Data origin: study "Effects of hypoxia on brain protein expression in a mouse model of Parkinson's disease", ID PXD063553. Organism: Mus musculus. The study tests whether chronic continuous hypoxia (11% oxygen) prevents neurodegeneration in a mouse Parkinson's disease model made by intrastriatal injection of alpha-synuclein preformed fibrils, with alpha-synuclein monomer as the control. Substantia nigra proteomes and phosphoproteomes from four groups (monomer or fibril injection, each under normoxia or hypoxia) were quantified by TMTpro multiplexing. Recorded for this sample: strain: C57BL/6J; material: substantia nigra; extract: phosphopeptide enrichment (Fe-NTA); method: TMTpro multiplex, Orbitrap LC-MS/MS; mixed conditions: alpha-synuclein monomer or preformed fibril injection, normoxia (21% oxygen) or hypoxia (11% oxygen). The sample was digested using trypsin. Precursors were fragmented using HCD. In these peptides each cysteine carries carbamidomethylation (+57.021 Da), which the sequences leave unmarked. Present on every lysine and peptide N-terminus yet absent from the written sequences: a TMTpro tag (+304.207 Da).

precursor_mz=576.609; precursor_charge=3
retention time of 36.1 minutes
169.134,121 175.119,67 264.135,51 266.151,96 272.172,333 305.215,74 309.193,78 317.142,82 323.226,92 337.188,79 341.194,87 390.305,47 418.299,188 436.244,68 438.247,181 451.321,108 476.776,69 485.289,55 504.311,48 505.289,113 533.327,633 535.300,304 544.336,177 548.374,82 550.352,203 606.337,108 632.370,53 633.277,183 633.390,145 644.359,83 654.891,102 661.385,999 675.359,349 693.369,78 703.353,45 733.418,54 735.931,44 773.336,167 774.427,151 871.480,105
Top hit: LDQPVS(ph)APPS(ph)PR
Confidence in the match: confident, 99%
Competing matches: -
Formula: C63[13C]7H117N17[15N]2O27P2 | Protein match: Coiled-coil domain-containing protein 6 (Ccdc6, D3YZP9) | Residues: 228-239
Peak identities: y1 (175.12), y2 (272.17), y5 (633.28), y5(2+) (317.14), b1 (418.30), b2 (533.33), b3 (661.39), y3-H3PO4 (341.19), y4-H3PO4 (438.25), y5-H3PO4 (535.30), y6-H3PO4 (606.34), y7-H3PO4 (773.34), b3-NH3 (644.36), a1 (390.31), a3 (633.39), internal APP (266.15), whole tag (305.22)